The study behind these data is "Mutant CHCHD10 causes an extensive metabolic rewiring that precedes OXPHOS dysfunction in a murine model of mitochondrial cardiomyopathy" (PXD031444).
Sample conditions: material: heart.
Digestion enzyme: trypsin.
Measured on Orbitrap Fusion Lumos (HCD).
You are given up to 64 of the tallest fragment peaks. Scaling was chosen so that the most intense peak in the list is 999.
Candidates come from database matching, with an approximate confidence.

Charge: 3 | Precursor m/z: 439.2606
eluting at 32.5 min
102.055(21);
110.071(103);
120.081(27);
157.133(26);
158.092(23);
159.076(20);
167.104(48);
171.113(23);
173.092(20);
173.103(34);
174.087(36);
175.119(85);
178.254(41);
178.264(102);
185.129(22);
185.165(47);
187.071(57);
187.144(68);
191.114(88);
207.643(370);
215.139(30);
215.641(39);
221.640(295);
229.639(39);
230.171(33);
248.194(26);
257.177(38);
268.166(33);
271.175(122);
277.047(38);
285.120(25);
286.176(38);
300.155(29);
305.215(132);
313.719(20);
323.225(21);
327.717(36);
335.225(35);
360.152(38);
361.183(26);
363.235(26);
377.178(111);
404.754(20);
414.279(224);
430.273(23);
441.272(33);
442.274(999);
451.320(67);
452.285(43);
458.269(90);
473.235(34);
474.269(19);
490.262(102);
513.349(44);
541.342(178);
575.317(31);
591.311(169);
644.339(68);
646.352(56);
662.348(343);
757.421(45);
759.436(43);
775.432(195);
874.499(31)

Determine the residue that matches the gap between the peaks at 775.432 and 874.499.
Subtraction gives 99.067, which matches the residue mass of valine (V) (99.068).

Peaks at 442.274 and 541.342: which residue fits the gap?
gap=99.068; residue=valine (V); residue mass=99.068

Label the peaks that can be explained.
102.055: imm. E | 110.071: imm. H | 158.092: y1-17 | 171.113: int LG | 175.119: y1 | 187.144: int IT-28 | 215.139: int IT | 221.640: b1^2+ | 271.175: b2^2+ | 305.215: tag ion | 327.717: b3^2+ | 414.279: a1 | 442.274: b1 | 513.349: a2 | 541.342: b2 | 644.339: y6-18 | 662.348: y6 | 757.421: y7-18 | 775.432: y7 | 874.499: y8

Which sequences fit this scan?
[TMTpro]-HVITLGSER, probability 0.95